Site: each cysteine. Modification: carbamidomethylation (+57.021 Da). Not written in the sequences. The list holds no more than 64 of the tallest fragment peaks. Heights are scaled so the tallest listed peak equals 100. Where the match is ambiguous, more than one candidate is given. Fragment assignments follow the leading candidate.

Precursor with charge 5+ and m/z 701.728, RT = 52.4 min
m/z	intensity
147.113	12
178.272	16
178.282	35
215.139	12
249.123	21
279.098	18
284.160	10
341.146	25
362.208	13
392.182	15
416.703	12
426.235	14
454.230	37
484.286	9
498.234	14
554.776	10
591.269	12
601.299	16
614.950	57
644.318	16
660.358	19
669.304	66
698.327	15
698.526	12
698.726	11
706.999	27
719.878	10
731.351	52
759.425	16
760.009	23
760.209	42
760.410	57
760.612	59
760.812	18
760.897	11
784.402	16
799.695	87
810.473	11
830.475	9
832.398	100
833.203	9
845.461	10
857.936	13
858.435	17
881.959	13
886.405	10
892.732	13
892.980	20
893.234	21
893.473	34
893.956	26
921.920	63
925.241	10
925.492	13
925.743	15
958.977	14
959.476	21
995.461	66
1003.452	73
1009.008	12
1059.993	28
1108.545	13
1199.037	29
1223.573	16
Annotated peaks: y1 at 147.113, y4 at 484.286, y5 at 644.318, y6 at 731.351, y7 at 832.398, y7^2 at 416.703, y8 at 995.461, y8^2 at 498.234, y9 at 1108.545, y9^2 at 554.776, y10 at 1223.573, b16^2 at 886.405, b16^3 at 591.269, b17^2 at 921.920, b17^3 at 614.950, b18^2 at 1003.452, b18^3 at 669.304, b19^2 at 1059.993, b19^3 at 706.999, b21^2 at 1199.037, b21^3 at 799.695, parent-17^5 at 698.327, YD internal at 279.098, LYD internal at 392.182, parent-17^5 iso1 at 698.526, parent-17^5 iso2 at 698.726
Sequence: HGMNRSDGSSAERCILAYLYDLYTSCSHLK - 90%
PTMs: only the fixed ones | Formula: C148H230N44O49S3 | Monoisotopic mass: 3503.6020 Da | Explained intensity: 53% | Cleavages seen: 12 of 29 | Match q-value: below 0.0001 | Observed mass: 3503.604 Da | Residues whose order the peaks leave open: H1-L16, S27-L29

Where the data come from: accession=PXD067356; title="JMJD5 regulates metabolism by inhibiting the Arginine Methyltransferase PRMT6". Organisms in this study: Homo sapiens and Mus musculus. Sample conditions: genotype: JMJD5 catalytically dead mutant. Proteolysis was carried out with trypsin. Spectra were recorded on Orbitrap Fusion Lumos using HCD fragmentation.